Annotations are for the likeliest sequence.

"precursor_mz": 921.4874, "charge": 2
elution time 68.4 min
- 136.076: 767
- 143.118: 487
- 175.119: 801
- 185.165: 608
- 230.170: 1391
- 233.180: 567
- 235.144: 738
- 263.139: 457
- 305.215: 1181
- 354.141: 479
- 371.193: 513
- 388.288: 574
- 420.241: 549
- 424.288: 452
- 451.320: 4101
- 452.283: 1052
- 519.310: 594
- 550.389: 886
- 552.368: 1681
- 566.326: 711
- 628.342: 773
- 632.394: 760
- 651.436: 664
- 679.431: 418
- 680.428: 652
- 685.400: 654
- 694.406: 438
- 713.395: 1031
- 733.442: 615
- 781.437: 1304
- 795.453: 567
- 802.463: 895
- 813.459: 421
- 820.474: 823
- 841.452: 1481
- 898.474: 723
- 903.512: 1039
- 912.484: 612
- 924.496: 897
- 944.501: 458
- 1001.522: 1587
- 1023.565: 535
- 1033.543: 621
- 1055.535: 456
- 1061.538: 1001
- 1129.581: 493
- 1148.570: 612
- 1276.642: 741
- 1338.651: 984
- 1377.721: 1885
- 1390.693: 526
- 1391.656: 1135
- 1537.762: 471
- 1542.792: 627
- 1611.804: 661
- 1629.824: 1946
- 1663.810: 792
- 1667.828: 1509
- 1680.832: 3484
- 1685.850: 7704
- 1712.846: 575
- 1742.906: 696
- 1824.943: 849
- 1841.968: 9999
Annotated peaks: y1+ 451.320, y3+ 694.406, y4+ 781.437, y5+ 944.501, y6+ 1001.522, y7+ 1129.581, y9+ 1390.693, b1+ 452.283, b2+ 566.326, b3+ 713.395, b4+ 841.452, b5+ 898.474, b6+ 1061.538, b7+ 1148.570, b9+ 1391.656, a1+ 424.288, a3+ 685.400, a4+ 813.459, a6+ 1033.543, parent-H2O++ 912.484, parent+ 1841.968, Imm-Y 136.076, cleaved tag 305.215
Ranked matches:
1) [TMTpro]-FNFQGYSQDK[TMTpro] (secure, 99%)
PTMs: a TMTpro tag on the N-terminus and a TMTpro tag on K10
Error: -0.1 ppm
Explained intensity: 43%
Backbone bonds with an ion: 8 of 9
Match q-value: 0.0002
Measured neutral mass: 1840.960 Da

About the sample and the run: organism=Rattus norvegicus. Proteolytic enzyme: trypsin. Source instrument: Q Exactive HF.